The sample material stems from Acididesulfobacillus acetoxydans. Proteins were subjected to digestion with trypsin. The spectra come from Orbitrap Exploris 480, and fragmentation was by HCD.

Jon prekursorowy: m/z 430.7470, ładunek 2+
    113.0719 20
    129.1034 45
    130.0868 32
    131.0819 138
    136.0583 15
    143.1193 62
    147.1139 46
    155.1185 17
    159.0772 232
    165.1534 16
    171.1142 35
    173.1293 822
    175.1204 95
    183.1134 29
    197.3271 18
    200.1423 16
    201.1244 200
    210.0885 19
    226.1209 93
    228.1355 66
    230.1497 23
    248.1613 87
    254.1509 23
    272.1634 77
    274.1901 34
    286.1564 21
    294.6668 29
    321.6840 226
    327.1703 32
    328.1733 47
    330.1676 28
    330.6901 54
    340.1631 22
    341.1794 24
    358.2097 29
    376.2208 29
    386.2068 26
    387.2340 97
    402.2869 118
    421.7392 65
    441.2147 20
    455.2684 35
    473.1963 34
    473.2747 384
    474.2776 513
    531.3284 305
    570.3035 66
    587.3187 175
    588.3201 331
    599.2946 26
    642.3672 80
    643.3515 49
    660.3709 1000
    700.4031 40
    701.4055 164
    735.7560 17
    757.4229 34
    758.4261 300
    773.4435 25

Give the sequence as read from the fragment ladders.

The precursor's neutral mass is 859.479 Da, given m/z 430.7470 and charge 2+.

y series | from C-terminus | start H2O + H+ (19.018):
y1 175.1204: +156.1026 = R
y2 274.1901: +99.0697 = V
y3 402.2869: +128.0968 = K
y4 531.3284: +129.0415 = E
y5 660.3709: +129.0425 = E
Mass difference, last y ion to MH+: 200.12 = perhaps L/I + S, or T + V (order unknown)

b ladder from the N-terminus, baseline proton = 1.007:
b2 201.1244: +200.1171 = perhaps L/I + S, or T + V (order unknown)
b3 330.1676: +129.0432 = E

From these steps alone: <gap 200.1171>EEKVR.

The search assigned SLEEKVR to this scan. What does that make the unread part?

SL weighs 200.116, for the gap of 200.1171.
The peptide's calculated mass is 859.476 Da.

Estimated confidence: 99%
Annotation: 173.13 -> a2; 175.12 -> y1; 183.11 -> b2-H2O; 201.12 -> b2; 274.19 -> y2; 321.68 -> y5-H2O^2; 330.17 -> b3; 330.69 -> y5^2; 387.23 -> y6^2; 402.29 -> y3; 421.74 -> parent-H2O^2; 531.33 -> y4; 642.37 -> y5-H2O; 643.35 -> y5-NH3; 660.37 -> y5
Another precursor seems to contribute: TGLNPQTK [z=2] - 147.11 -> y1; 159.08 -> b2; 248.16 -> y2; 272.16 -> b3; 376.22 -> y3; 386.21 -> b4; 473.27 -> y4; 587.32 -> y5; 700.40 -> y6; 757.42 -> y7